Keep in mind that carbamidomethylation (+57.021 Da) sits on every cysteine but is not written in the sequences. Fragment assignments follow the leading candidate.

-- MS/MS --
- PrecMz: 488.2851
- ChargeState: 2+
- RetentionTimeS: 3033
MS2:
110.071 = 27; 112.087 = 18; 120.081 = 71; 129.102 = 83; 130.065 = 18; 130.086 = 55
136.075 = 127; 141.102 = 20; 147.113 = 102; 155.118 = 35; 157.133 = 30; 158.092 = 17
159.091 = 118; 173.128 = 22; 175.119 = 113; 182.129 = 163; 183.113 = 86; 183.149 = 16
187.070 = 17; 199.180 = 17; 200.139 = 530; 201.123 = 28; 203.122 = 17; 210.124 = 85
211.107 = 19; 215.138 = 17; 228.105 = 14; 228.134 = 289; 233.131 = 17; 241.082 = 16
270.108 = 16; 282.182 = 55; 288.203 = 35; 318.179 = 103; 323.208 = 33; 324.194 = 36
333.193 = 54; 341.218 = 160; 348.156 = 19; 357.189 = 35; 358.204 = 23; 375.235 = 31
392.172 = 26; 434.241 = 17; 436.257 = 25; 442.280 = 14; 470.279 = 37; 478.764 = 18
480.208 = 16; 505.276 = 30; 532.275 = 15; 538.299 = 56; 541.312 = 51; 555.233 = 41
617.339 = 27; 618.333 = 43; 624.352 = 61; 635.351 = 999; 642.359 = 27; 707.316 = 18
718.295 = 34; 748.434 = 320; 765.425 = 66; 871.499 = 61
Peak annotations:
175.119,y1
288.203,y2
375.235,y3
538.299,y4
635.351,y5
318.179,y5^2
748.434,y6
228.134,b2
341.218,b3
158.092,y1-17
358.204,y3-17
617.339,y5-18
210.124,b2-18
211.107,b2-17
323.208,b3-18
324.194,b3-17
200.139,a2
173.128,internal SL-28
183.113,internal SL-18
201.123,internal SL
348.156,internal PYS
112.087,imm R-17
136.075,imm Y
Proposed sequence: NLLPYSLR
Estimated confidence: confident, 99%
Mods: none; Elemental formula: C45H74N12O12; Calculated monoisotopic mass: 974.5549 Da; Precursor mass error: +0.7 ppm; Bonds covered: 6 of 7

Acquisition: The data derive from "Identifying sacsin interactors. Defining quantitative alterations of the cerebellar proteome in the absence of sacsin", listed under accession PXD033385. The study covers Homo sapiens and Mus musculus. The sample: strain: C57BL/6; material: cerebellum; genotype: Sacs knockout; extract: whole tissue lysate (8 M urea); method: Orbitrap Exploris 480. Digestion was done with trypsin. Method used for fragmentation: HCD.